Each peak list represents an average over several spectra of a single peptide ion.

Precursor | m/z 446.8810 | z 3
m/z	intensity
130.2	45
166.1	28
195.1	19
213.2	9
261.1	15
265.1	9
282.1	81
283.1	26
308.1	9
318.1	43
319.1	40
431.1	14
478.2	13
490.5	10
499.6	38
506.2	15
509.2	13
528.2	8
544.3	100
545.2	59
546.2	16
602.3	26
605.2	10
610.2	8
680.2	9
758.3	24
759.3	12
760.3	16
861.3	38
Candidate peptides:
1) GEGSHIVDPEGNK (confidence 0.90)
Formula: C55H87N17O22 | Monoisotopic mass: 1337.6212 Da | Explained intensity: 42% | Residues whose order the peaks leave open: G1-S4, H5-I6, P9-E10, N12-K13
Peak identities: 166.1 [b4^2]; 261.1 [y2]; 282.1 [b6-18^2]; 318.1 [y3]; 544.3 [y5]; 680.2 [b7]; 758.3 [y7]; 759.3 [y7 M+1]

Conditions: The sample is from Zea mays. Fragmented by HCD. Low-resolution MS/MS; allow 0.5 m/z on fragment masses.